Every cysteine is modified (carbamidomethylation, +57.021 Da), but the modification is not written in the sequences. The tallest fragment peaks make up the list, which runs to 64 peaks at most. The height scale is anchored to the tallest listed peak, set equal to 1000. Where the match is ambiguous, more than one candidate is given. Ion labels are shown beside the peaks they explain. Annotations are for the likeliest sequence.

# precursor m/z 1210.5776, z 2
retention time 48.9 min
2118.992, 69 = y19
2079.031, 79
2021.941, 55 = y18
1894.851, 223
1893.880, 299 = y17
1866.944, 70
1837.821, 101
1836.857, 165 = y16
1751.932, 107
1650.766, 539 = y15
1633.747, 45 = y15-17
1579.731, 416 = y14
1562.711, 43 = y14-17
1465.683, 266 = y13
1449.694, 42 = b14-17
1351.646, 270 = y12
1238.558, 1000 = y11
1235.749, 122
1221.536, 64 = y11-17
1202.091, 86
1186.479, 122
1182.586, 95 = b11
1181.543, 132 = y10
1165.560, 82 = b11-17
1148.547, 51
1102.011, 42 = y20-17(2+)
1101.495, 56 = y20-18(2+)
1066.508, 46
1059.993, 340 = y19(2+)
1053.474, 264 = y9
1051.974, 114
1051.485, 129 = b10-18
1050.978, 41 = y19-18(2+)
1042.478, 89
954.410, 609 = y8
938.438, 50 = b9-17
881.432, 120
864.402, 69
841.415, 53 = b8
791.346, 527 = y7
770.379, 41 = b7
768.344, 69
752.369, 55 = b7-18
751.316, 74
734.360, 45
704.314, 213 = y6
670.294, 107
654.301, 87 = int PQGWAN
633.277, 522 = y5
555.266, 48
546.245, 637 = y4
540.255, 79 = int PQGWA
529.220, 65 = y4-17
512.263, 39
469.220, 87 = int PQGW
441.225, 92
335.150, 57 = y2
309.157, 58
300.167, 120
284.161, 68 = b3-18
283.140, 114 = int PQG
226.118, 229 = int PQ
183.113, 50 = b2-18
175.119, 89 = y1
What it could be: {"VTTPQGWANNIGQVYSASPNCR": 0.99}
Modified residues: only the fixed ones; Precursor error: +2.8 ppm; Share of listed intensity explained: 80%; Organism: Frankia alni; Residues whose order the peaks leave open: V1-T3, P19-N20

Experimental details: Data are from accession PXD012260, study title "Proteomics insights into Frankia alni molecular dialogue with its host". Sample from Frankia alni ACN14a. Sample details: strain: ACN14a. The protease here was trypsin. The instrument in this experiment was Q Exactive.